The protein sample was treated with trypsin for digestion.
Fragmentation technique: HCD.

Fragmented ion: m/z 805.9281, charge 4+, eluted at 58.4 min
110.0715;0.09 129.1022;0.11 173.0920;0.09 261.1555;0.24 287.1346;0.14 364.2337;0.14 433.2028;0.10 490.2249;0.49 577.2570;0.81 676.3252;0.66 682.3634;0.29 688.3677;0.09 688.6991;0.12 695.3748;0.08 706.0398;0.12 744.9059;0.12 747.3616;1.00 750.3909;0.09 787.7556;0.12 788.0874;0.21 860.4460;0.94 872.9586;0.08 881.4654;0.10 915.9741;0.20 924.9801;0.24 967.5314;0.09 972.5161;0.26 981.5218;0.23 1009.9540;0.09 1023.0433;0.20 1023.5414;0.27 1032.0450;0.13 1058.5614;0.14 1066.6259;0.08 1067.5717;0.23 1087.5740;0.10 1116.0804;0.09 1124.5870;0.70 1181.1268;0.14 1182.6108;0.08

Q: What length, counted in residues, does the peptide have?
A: 29 residues long.

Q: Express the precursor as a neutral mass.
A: 3219.683 Da, where the mass equals 4 times (m/z − 1.00728).

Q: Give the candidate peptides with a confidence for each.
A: LLHKFNDVVWHVSWSITANILAVSGGDNK, probability 99%

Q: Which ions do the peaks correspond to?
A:
261.1555: y2
433.2028: y4
490.2249: y5
577.2570: y6
676.3252: y7
747.3616: y8
860.4460: y9
1087.5740: y11
364.2337: b3
967.5314: b8
695.3748: b11²⁺
744.9059: b12²⁺
881.4654: b14²⁺
924.9801: b15²⁺
981.5218: b16²⁺
1032.0450: b17²⁺
688.3677: b17³⁺
1067.5717: b18²⁺
1124.5870: b19²⁺
1181.1268: b20²⁺
787.7556: b20³⁺
129.1022: y1-H2O
872.9586: b14-NH3²⁺
915.9741: b15-H2O²⁺
972.5161: b16-H2O²⁺
1023.0433: b17-H2O²⁺
1023.5414: b17-NH3²⁺
1058.5614: b18-H2O²⁺
1116.0804: b19-NH3²⁺
173.0920: TA internal
287.1346: TAN internal
110.0715: immonium H
688.6991: b17³⁺ M+1
788.0874: b20³⁺ M+1